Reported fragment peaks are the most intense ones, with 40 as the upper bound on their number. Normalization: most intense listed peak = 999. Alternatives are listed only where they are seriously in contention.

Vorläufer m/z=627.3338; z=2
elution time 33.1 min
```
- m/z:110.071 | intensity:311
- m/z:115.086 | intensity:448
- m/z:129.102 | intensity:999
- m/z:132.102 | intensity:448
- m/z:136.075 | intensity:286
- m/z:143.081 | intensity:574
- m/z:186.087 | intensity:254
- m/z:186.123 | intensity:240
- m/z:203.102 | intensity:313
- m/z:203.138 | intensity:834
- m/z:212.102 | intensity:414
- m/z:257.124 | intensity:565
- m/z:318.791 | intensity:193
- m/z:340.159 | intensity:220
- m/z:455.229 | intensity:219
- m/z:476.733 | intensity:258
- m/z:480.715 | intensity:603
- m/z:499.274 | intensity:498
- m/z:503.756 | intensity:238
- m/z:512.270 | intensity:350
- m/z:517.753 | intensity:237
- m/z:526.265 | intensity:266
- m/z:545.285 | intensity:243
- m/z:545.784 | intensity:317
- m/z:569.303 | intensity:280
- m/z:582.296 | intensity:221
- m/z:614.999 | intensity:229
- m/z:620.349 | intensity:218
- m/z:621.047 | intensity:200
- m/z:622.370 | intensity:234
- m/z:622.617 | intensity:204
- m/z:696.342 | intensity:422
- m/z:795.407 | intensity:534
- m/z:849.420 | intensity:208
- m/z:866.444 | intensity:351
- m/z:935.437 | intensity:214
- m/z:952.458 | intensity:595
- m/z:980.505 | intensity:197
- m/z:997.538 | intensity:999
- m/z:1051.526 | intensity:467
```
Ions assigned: y1 +L (132.102); y2 +A (203.138); y9 (997.538); y9^2+ (499.274); b2 +AA (143.081); b3 +N (257.124); b9 (952.458); b9^2+ (476.733); b10 +V (1051.526); b10^2+ (526.265); y9-NH3 (980.505); b9-NH3 (935.437); b10-NH3^2+ (517.753); a2 (115.086); int. AN (186.087); int. NP (212.102); int. PNQ (340.159); int. PNQNK (582.296); int. PNQNKN (696.342)
ID: AANPNQNKNVAL
Conf.: 90%
Mods: none; Formula: C52H88N18O18; Precursor error: +0.5 ppm; Share of listed intensity explained: 55%; Cleavages seen: 5 of 11; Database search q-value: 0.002; From protein: ELAV-like protein 1 (ELAVL1, Q15717); Organism: Homo sapiens; Measured neutral mass: 1252.653 Da; Residues whose order the peaks leave open: P4-N9

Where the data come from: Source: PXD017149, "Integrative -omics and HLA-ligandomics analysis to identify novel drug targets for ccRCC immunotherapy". Organism(s): Homo sapiens. Conditions of this sample: material: tumor tissue; clinical group: clear cell renal cell carcinoma; extract: HLA class II peptides (Tü39 and L243 immunoprecipitation). The analysis was done without digesting the sample with a protease. Peptides were fragmented with HCD and the spectra were recorded on LTQ Orbitrap.